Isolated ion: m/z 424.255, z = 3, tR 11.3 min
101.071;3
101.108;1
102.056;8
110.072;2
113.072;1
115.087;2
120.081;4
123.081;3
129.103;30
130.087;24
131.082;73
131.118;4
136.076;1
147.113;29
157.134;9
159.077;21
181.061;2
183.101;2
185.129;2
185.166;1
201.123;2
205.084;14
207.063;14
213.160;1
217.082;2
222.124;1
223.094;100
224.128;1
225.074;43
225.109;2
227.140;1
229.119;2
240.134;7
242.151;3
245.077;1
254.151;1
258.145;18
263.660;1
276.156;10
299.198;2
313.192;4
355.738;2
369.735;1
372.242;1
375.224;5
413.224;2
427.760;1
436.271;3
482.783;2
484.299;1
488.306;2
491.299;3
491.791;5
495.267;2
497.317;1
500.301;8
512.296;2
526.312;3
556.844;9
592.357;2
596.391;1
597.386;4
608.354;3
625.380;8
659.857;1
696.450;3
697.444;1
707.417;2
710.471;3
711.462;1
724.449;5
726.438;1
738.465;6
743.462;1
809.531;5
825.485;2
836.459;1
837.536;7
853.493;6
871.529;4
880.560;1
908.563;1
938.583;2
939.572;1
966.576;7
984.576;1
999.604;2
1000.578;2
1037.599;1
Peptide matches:
#1 SAIQQRVIVEK: 0.99
Taxon: Nitrospira moscoviensis; Order not shown by the fragments: R6-V7
Marked peaks:
131.082 → a2
129.103 → y1-H2O
147.113 → y1
130.087 → y1-NH3
159.077 → b2
258.145 → y2-H2O
276.156 → y2
556.844 → y9++
500.301 → y8++
102.056 → immonium E
491.791 → y8-NH3++
375.224 → y3
871.529 → y7
491.299 → y8-H2O++
436.271 → y7++
101.071 → immonium Q
526.312 → int. IQQR
512.296 → int. QQRV
999.604 → y8
488.306 → y4
592.357 → y10++
413.224 → int. QQR
101.108 → immonium K
497.317 → int. QRVI
254.151 → b3-H2O
427.760 → y7-NH3++
372.242 → y6++

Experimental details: Sample from Nitrospira moscoviensis. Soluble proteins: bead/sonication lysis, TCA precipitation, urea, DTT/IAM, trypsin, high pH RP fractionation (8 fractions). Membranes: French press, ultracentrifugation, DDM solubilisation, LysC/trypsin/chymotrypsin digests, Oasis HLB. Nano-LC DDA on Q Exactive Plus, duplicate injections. Recorded for this sample: strain: M-1; genome: NZ_CP011801.1; material: cells; medium: NOB mineral salts medium with nitrite; setting: membrane bioreactor, steady state; extract: membrane protein fraction (DDM solubilised). Protein digestion was performed with trypsin.